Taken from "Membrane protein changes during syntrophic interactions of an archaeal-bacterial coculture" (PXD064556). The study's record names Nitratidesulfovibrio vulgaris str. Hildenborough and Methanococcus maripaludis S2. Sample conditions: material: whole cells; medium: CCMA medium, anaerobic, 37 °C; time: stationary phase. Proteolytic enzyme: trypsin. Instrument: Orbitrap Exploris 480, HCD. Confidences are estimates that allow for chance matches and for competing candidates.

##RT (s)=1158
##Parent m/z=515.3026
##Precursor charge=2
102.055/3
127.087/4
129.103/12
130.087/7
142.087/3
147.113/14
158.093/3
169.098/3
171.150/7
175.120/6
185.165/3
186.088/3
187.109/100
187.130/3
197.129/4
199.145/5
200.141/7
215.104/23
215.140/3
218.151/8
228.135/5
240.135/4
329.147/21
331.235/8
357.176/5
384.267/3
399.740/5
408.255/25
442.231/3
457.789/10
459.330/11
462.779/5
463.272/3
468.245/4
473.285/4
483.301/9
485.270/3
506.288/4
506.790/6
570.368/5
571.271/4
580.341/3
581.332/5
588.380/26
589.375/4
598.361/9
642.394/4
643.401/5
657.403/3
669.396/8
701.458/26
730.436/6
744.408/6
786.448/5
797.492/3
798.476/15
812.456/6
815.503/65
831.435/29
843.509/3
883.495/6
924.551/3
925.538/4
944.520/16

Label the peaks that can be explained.
y1 +K (147.11); y2 +A (218.15); y3 +L (331.24); y4 +K (459.33); y6 +LE (701.46); y7 +N (815.50); y7++ (408.26); y8++ +V (457.79); b2 +DV (215.10); b3 +N (329.15); b4 +L (442.23); b5 +E (571.27); b7 +KL (812.46); b8 +A (883.50); y1-H2O (129.10); y1-NH3 (130.09); y2-H2O (200.14); y5-H2O (570.37); y7-H2O (797.49); y7-NH3 (798.48); y7-NH3++ (399.74); a2 (187.11); p-NH3++ (506.79); int NL (228.14); int NLE (357.18); int NLEK (485.27); E immonium (102.06)

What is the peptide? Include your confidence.
DVNLEKLAK, very strong, 99%

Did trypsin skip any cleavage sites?
1, located after K6.

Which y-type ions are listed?
y1, y2, y3, y4, y6, y7 and y8.

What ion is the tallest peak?
The ion a2 accounts for m/z 187.109: the first 2 residues (DV), charge 1+, minus CO.